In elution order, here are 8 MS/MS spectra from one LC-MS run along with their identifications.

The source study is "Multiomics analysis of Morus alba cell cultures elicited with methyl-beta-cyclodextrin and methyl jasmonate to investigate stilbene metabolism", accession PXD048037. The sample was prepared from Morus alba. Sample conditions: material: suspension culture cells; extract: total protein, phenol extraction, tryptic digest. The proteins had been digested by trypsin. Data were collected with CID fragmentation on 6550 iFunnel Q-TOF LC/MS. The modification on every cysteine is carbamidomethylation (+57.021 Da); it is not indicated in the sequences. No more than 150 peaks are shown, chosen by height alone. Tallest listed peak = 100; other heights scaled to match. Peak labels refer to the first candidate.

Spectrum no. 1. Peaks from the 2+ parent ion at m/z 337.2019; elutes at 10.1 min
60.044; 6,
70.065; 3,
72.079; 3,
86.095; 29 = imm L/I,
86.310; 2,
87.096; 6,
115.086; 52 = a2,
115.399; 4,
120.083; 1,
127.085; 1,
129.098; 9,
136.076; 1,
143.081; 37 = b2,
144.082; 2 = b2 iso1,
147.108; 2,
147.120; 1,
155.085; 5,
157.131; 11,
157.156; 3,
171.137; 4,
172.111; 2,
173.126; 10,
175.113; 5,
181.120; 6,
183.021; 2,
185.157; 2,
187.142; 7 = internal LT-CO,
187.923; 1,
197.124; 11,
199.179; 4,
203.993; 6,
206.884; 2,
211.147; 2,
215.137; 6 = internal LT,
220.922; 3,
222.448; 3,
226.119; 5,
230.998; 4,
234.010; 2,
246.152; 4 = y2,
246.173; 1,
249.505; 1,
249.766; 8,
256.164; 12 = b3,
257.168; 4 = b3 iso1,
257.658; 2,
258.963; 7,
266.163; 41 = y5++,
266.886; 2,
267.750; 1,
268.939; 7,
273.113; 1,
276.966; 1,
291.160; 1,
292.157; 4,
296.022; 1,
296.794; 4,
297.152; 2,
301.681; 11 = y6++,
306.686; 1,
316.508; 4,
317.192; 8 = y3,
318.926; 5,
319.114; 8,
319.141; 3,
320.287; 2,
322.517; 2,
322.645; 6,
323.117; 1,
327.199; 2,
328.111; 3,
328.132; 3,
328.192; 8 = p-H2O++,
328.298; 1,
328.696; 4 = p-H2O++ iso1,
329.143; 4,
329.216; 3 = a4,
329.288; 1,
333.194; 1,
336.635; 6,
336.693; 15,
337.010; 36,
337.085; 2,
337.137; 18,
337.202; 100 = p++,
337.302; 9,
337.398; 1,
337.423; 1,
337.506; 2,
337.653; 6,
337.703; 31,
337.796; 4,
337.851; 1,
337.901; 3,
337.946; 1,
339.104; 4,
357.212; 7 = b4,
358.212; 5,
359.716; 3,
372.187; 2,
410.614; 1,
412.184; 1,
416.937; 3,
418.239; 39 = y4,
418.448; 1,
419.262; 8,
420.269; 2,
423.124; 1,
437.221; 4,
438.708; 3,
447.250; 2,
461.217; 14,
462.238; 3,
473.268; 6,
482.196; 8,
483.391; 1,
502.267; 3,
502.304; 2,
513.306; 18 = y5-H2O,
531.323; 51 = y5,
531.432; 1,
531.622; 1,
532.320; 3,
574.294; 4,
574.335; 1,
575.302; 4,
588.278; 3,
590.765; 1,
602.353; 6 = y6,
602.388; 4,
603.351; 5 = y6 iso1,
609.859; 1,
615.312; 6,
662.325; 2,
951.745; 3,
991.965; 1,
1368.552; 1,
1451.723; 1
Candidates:
1. AALTAAR [probable]

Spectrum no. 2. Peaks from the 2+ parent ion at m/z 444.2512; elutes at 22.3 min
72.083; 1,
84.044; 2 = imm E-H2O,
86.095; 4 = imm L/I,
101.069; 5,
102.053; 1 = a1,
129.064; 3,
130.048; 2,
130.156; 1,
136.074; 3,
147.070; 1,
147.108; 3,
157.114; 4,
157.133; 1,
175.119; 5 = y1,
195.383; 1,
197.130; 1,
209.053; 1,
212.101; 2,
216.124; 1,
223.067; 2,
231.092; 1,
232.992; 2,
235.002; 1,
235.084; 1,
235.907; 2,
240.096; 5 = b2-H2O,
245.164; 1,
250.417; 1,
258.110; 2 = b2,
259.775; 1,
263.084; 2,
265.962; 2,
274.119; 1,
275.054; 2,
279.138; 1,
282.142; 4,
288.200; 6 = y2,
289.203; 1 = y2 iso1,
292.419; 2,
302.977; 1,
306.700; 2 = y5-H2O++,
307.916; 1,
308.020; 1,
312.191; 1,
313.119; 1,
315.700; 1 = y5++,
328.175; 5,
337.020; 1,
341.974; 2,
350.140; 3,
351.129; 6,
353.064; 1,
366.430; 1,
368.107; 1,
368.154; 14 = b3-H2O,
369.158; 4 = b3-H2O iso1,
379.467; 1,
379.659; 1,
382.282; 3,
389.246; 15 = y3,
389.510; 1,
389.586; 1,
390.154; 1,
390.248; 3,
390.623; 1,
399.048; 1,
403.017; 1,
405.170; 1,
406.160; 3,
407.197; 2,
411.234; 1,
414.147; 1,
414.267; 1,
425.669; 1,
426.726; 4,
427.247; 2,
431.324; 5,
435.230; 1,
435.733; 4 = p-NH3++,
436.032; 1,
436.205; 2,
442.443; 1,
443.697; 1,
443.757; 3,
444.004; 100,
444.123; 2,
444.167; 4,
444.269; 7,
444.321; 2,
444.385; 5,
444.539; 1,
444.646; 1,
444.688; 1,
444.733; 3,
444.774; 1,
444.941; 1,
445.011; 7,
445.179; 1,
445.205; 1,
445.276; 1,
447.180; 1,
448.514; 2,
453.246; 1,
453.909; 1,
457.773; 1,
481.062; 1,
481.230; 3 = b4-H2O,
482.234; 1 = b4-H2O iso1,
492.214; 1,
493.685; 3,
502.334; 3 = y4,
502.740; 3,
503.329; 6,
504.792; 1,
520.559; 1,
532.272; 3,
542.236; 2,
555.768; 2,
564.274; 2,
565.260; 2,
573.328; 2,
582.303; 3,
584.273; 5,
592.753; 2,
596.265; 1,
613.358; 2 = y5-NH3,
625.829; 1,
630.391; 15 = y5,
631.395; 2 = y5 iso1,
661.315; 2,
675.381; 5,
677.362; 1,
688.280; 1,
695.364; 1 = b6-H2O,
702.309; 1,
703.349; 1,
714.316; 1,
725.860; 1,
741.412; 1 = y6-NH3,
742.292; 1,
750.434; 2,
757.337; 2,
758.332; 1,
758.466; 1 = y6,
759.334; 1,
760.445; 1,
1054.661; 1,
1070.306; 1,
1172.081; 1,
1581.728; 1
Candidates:
1. EQQITIR [confident]

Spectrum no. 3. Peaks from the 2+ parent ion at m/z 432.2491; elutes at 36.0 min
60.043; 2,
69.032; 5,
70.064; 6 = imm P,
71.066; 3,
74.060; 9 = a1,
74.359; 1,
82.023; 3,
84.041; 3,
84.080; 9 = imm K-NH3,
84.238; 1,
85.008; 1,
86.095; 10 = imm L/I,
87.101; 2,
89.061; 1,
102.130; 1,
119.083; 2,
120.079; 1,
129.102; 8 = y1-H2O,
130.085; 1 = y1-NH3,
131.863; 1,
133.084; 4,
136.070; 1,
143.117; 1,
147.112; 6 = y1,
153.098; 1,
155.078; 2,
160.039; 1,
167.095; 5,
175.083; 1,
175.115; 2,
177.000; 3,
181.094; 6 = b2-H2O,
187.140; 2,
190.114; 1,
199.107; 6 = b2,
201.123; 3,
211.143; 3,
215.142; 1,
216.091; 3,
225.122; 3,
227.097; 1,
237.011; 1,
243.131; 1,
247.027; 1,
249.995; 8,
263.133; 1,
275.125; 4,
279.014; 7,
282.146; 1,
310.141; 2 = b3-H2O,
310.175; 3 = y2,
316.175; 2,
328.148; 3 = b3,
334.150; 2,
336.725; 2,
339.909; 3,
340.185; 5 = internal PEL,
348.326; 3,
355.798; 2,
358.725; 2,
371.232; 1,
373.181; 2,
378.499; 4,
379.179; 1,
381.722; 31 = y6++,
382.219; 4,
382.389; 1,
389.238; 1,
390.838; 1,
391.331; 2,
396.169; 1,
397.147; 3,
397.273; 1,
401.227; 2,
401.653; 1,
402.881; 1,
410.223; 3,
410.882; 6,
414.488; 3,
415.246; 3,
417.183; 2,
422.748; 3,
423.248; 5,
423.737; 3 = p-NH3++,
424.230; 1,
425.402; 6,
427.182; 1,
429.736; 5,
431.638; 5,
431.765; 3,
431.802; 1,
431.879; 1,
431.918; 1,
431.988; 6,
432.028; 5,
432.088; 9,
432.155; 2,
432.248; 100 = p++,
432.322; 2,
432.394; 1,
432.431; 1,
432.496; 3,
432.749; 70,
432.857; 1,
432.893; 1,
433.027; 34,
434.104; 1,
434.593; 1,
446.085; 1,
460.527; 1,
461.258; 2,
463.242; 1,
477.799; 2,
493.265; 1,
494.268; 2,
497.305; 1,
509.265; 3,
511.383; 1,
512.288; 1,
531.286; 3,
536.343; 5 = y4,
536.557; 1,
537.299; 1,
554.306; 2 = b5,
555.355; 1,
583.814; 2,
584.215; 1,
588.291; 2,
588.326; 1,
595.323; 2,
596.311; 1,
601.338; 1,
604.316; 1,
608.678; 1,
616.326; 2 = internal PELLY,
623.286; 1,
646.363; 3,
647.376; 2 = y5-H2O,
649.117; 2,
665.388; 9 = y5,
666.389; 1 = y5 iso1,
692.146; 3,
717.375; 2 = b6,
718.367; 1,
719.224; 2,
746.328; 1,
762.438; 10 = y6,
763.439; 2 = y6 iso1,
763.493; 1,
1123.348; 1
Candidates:
1. TPELLYK [probable]

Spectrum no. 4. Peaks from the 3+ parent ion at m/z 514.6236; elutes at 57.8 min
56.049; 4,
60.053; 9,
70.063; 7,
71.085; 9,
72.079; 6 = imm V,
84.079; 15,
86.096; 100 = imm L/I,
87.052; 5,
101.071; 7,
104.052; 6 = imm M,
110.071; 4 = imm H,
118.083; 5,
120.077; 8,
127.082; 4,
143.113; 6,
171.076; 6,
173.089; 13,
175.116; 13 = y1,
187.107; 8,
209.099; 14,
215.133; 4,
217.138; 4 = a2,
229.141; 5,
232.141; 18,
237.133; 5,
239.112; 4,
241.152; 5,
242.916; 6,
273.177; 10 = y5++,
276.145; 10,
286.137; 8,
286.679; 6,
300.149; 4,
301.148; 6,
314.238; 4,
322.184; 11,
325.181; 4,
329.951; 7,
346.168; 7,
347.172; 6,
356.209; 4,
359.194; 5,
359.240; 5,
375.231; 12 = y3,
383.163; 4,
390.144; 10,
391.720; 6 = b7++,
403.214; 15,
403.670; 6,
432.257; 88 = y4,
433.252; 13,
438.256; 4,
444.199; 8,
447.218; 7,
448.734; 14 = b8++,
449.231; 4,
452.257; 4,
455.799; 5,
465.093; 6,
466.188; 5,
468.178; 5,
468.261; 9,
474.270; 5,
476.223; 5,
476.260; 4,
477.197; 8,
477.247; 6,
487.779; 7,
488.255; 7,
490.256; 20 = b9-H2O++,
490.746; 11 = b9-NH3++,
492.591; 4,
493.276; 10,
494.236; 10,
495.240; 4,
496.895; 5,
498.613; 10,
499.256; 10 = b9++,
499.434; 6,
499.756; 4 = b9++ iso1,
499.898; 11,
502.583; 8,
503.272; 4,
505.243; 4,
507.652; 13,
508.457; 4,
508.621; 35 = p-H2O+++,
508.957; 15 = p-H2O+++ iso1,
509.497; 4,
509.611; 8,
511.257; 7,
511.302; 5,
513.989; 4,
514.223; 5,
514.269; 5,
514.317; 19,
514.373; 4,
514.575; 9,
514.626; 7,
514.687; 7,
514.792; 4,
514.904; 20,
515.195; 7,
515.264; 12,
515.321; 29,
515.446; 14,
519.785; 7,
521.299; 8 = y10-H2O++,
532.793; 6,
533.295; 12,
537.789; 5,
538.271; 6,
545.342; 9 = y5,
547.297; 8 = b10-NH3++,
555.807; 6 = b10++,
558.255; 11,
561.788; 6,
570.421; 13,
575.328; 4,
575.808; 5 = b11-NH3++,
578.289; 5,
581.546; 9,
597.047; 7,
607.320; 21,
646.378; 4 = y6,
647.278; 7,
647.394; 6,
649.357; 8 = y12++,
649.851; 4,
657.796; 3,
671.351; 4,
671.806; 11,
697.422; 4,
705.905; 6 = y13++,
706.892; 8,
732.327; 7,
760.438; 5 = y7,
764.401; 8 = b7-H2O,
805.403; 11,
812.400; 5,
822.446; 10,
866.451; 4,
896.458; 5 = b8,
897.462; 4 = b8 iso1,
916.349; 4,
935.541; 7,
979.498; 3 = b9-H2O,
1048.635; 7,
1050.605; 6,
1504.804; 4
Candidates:
1. MLTHVSLNTIGISR [confident]

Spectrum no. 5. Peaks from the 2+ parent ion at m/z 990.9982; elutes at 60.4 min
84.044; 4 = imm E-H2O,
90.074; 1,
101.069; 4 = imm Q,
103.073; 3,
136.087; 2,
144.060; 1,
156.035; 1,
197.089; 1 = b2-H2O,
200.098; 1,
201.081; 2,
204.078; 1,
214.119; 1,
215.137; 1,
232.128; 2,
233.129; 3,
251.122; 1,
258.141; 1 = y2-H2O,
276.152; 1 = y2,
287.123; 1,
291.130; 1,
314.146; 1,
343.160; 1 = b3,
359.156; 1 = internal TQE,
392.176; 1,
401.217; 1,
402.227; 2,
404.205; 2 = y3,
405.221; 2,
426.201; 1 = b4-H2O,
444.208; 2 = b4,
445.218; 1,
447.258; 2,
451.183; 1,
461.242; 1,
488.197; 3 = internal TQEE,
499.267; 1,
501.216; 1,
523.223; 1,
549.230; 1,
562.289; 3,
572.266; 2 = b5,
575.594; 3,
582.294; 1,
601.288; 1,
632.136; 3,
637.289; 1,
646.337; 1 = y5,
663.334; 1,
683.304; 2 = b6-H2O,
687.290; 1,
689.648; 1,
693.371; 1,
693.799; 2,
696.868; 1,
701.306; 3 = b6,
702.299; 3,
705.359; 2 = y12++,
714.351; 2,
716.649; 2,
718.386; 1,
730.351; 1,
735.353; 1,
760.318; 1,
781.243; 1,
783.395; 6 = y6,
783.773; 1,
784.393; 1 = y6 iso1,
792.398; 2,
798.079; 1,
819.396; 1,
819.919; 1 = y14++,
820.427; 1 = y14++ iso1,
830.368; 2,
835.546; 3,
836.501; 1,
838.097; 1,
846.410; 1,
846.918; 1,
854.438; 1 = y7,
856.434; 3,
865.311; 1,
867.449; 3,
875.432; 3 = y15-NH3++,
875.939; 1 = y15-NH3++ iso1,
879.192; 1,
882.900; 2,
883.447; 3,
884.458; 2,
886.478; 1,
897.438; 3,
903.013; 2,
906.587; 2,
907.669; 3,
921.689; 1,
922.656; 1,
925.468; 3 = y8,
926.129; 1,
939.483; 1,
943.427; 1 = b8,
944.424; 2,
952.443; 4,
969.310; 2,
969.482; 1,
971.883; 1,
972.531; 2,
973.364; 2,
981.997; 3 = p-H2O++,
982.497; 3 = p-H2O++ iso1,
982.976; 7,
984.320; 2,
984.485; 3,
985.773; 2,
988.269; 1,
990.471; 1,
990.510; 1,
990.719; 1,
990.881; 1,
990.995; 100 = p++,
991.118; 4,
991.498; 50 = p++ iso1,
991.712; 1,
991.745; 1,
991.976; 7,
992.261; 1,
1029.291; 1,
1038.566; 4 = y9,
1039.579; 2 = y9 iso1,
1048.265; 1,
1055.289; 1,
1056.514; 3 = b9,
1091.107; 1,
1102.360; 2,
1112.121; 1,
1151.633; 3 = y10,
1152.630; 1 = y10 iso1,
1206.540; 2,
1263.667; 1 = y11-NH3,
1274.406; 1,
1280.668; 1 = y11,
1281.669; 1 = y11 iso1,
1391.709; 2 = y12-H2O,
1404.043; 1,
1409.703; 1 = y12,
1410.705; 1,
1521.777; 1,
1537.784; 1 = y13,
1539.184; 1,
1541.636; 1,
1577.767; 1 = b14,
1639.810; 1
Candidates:
1. (ac)-TAQTQEELLAAHLEQEK [confident]

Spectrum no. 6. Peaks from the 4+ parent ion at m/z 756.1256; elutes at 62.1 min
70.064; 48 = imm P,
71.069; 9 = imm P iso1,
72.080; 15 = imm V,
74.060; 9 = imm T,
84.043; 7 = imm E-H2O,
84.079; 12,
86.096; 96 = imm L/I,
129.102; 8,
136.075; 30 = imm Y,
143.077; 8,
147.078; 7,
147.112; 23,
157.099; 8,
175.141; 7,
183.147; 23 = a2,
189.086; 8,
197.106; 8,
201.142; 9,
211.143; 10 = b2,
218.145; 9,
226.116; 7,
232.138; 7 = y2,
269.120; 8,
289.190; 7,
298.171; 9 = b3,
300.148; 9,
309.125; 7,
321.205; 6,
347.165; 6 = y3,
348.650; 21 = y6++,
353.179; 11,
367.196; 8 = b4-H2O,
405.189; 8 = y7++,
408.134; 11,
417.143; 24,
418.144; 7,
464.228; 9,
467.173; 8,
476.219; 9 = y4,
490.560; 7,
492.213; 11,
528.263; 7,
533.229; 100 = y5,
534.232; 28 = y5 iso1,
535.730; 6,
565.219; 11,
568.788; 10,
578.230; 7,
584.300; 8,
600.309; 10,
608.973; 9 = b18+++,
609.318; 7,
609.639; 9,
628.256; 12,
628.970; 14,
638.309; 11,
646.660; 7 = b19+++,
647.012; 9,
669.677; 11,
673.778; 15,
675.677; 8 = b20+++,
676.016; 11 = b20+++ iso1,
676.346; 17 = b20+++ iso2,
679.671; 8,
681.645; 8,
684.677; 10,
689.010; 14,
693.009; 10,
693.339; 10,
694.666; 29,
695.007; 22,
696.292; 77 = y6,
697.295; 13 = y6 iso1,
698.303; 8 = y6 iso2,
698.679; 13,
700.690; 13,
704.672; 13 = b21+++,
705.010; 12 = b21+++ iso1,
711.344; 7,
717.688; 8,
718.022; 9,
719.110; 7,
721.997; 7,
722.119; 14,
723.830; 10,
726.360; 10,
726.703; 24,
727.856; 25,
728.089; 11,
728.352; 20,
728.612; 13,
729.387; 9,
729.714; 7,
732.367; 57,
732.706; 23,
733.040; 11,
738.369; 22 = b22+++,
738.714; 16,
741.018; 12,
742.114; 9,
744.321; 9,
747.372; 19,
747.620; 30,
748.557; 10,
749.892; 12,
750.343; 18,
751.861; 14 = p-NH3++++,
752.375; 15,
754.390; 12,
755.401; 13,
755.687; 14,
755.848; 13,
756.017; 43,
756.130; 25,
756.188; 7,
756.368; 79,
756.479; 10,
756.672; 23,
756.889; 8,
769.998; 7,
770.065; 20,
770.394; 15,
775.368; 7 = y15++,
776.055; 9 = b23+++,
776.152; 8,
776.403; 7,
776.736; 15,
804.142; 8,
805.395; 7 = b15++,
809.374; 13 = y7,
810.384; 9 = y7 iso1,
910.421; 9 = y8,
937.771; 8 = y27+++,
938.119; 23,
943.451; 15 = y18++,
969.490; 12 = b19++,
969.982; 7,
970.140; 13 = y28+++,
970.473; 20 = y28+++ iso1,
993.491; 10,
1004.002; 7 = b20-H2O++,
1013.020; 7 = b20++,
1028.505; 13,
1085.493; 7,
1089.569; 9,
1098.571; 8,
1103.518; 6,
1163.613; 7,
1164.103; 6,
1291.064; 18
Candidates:
1. IPSSGYIVYGVAHQHTGGLSSTLYGEDGR [probable]

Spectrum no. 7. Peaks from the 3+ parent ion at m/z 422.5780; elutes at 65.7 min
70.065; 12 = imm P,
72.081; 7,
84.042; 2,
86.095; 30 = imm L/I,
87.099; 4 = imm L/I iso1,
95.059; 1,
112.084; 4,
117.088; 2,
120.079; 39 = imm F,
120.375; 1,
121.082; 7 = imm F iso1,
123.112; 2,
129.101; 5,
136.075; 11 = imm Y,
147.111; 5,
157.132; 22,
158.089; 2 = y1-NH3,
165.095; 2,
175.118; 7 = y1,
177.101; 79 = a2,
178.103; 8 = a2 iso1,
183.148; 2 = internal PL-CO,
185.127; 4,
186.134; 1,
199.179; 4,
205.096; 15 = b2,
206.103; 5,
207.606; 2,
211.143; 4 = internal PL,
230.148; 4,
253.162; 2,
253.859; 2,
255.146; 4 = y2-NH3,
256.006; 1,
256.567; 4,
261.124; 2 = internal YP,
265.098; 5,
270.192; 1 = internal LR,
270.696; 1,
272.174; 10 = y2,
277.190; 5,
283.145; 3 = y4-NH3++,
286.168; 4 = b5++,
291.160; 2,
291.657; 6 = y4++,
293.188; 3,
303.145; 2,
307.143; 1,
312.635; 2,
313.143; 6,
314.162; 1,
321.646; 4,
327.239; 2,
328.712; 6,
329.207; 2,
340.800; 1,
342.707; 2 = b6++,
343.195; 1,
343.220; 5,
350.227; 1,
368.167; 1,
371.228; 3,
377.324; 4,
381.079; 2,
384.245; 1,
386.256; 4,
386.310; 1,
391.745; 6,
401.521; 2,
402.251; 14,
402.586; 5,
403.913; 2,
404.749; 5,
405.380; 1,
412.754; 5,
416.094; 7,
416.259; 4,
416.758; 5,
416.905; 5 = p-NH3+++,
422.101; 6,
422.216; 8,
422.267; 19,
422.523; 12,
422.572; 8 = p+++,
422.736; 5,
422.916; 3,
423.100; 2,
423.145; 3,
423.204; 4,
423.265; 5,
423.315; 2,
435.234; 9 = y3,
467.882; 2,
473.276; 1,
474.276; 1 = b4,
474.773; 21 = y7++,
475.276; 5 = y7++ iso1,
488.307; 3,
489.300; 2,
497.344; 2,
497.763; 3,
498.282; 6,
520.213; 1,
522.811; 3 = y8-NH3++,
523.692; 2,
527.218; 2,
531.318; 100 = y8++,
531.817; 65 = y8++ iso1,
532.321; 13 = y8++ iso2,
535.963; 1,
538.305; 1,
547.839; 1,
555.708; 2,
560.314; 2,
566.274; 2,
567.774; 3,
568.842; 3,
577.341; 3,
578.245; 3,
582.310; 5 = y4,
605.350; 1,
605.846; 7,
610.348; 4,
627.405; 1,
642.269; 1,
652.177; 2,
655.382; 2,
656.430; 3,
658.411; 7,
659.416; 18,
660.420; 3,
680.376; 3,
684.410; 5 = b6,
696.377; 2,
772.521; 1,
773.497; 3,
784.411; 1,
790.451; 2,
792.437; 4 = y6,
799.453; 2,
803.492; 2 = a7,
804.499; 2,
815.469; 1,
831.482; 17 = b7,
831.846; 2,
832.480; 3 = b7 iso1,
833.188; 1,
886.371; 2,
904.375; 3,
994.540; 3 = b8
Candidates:
1. GFLRPLFYPR [confident]

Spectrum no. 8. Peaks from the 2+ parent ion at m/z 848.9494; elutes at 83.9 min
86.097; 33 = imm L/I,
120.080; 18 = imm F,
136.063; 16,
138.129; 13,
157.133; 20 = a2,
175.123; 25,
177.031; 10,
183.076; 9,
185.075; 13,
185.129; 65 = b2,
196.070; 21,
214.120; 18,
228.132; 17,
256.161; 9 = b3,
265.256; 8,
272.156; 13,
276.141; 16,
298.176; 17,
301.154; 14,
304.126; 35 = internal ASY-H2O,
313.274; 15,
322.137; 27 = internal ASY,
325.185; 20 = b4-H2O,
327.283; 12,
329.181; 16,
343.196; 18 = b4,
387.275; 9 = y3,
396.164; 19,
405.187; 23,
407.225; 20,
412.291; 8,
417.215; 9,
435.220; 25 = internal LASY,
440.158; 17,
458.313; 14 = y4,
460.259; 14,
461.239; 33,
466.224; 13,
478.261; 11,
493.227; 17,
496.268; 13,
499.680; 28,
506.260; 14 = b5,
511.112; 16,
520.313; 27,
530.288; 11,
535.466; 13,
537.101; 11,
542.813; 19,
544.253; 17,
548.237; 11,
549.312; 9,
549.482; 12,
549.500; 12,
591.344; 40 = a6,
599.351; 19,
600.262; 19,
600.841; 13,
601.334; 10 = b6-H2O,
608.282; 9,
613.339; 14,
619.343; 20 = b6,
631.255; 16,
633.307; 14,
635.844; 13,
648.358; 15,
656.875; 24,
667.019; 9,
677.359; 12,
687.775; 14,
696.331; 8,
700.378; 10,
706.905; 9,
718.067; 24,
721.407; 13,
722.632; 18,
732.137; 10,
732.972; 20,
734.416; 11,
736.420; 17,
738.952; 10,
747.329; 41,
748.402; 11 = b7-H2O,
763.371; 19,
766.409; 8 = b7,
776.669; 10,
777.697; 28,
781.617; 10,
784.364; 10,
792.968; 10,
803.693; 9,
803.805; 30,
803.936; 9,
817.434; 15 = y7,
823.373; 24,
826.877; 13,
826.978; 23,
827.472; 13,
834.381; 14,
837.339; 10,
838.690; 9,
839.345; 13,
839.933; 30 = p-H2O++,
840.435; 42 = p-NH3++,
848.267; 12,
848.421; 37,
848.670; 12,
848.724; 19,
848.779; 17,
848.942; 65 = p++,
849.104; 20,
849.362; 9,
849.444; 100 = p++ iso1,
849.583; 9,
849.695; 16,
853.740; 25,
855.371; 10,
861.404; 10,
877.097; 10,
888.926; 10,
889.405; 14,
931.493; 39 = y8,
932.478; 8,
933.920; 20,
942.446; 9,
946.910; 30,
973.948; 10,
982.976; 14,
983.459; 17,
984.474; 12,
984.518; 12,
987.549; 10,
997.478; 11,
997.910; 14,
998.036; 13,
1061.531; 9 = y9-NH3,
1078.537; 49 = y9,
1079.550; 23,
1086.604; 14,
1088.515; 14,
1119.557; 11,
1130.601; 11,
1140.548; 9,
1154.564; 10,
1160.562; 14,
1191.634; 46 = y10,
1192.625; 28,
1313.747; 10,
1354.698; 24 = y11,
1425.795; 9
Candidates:
1. ALASYLFNTEEALVR [confident]